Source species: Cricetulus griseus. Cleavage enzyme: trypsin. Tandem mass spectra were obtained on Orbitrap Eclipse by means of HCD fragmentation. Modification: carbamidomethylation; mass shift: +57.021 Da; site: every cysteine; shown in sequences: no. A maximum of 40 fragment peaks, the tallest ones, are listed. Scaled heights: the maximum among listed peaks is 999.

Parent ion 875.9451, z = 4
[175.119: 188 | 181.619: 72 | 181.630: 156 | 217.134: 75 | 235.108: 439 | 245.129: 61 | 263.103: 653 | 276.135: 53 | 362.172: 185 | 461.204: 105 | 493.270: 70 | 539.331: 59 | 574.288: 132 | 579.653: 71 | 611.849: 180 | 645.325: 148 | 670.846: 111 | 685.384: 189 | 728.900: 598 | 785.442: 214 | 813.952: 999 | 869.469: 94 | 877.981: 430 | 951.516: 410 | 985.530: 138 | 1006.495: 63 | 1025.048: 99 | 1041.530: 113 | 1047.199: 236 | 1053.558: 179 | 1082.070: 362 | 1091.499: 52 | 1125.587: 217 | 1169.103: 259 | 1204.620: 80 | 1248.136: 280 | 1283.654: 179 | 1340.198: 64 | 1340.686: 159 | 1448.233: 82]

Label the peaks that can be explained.
175.119 (y1) | 217.134 (int PF-CO) | 235.108 (a2) | 245.129 (int PF) | 263.103 (b2) | 276.135 (int FQ) | 362.172 (b3) | 461.204 (int PFSE) | 539.331 (y5) | 574.288 (int PFSEL) | 611.849 (y11++) | 645.325 (int PFSELA) | 685.384 (y12++) | 728.900 (y13++) | 785.442 (y14++) | 813.952 (y15++) | 869.469 (y16-NH3++) | 877.981 (y16++) | 951.516 (y17++) | 1006.495 (b9) | 1025.048 (y18++) | 1047.199 (y30+++) | 1053.558 (y19++) | 1082.070 (y20++) | 1125.587 (y21++) | 1169.103 (y22++) | 1204.620 (y23++) | 1248.136 (y24++) | 1283.654 (y25++) | 1340.198 (y26++) | 1448.233 (y28++)

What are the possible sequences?
1. DFVPFSELASASSGGFFQGISFPEISTRPPLGR | 99%

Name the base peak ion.
The ion observed at m/z 813.952 is y15++. It represents the last 15 residues (GISFPEISTRPPLGR), charge 2+.

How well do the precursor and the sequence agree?
m/z (calc) = 875.9426; error = +2.9 ppm.

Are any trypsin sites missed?
No site was missed.